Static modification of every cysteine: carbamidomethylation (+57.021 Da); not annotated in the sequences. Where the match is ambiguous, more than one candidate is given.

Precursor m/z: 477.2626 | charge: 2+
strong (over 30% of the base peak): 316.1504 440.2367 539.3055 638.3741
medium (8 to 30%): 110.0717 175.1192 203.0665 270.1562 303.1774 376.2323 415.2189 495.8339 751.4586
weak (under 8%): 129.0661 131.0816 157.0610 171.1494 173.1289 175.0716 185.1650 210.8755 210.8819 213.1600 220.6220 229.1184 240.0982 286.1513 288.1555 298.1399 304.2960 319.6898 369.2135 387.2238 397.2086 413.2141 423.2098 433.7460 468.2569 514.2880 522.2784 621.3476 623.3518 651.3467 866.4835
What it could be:
1. SDLVVHQR (fair, 70%)
2. SN[+0.9840]LVVHQR (speculative, 20%)
Measured neutral mass: 952.511 Da
Peaks accounted for (top candidate): 110.07 immonium H; 175.07 a2; 175.12 y1; 185.17 int. LV-CO; 203.07 b2; 213.16 int. LV; 229.12 int. DL; 270.16 y4²⁺; 286.15 y2-NH3; 288.16 a3; 298.14 b3-H2O; 303.18 y2; 316.15 b3; 319.69 y5²⁺; 376.23 y6²⁺; 387.22 a4; 397.21 b4-H2O; 415.22 b4; 423.21 y3-NH3; 433.75 y7²⁺; 440.24 y3; 468.26 precursor-H2O²⁺; 514.29 b5; 522.28 y4-NH3; 539.31 y4; 621.35 y5-NH3; 623.35 a6; 638.37 y5; 651.35 b6; 751.46 y6; 866.48 y7

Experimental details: Taxonomy: Homo sapiens. Protein digestion was performed with trypsin. Spectra were acquired by HCD fragmentation.